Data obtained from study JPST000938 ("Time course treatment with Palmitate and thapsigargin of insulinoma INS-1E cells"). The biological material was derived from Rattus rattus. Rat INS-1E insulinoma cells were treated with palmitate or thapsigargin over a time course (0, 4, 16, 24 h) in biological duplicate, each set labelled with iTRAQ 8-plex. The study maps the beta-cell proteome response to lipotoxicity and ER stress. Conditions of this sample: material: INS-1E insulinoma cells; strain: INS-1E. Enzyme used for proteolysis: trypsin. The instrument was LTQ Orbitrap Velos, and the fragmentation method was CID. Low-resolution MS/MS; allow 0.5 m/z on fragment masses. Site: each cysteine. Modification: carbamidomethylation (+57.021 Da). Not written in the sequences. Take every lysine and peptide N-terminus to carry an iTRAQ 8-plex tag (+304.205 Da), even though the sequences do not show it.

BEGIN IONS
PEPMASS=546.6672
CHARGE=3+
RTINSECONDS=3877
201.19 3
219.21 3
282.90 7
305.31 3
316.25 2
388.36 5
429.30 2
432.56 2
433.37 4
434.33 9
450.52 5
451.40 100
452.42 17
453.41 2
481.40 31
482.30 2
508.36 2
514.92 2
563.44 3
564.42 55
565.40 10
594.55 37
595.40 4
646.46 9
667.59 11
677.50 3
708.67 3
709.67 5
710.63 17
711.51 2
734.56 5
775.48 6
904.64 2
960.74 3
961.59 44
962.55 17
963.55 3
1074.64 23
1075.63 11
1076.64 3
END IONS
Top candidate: EVLEEGLLK, 0.99
Mods: only the fixed ones | Formula: C60[13C]14H128N16[15N]2O22 | Calculated monoisotopic mass: 1636.9861 Da | Matched intensity: 83% | Neutral mass: 1636.980 Da
What each peak is: 282.90 y2++, 388.36 b4++, 432.56 y5++, 433.37 y1-H2O, 434.33 b1, 451.40 y1, 452.42 y1 iso1, 481.40 b6++, 564.42 y2, 565.40 y2 iso1, 594.55 b8++, 646.46 b3, 677.50 y3, 734.56 y4, 775.48 b4, 904.64 b5, 961.59 b6, 962.55 b6 iso1, 1074.64 b7, 1075.63 b7 iso1